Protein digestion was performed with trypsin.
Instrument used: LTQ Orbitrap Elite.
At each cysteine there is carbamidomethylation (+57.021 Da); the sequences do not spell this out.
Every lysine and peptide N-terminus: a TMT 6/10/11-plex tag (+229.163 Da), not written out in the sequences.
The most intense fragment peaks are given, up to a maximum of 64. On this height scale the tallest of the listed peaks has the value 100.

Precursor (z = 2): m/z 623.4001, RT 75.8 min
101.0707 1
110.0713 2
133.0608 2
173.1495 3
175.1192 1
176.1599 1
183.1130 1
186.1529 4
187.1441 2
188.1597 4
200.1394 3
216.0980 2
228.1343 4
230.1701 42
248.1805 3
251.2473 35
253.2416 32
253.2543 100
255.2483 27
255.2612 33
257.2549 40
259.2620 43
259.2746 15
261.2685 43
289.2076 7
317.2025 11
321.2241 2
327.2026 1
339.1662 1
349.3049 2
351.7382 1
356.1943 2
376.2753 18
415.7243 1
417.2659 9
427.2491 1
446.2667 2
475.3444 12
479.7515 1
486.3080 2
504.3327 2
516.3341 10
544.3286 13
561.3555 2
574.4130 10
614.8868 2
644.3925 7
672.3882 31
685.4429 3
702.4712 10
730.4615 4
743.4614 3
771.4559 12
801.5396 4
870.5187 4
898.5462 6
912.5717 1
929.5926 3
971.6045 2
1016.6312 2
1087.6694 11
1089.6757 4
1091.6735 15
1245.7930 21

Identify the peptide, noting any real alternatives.
SQVQVVK (prob. 0.99)

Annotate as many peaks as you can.
| m/z | ion |
|---|---|
| 101.0707 | imm Q |
| 230.1701 | tag ion |
| 289.2076 | a1 |
| 317.2025 | b1 |
| 327.2026 | int. VQV |
| 351.7382 | y4^2 |
| 356.1943 | int. QVQ |
| 376.2753 | y1 |
| 417.2659 | a2 |
| 427.2491 | b2-H2O |
| 475.3444 | y2 |
| 516.3341 | a3 |
| 544.3286 | b3 |
| 574.4130 | y3 |
| 614.8868 | precursor-NH3^2 |
| 644.3925 | a4 |
| 672.3882 | b4 |
| 685.4429 | y4-NH3 |
| 702.4712 | y4 |
| 743.4614 | a5 |
| 771.4559 | b5 |
| 801.5396 | y5 |
| 870.5187 | b6 |
| 912.5717 | y6-NH3 |
| 929.5926 | y6 |
| 1245.7930 | precursor |

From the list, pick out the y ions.
y1, y2, y3, y4, y5 and y6.

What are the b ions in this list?
b1, b3, b4, b5 and b6.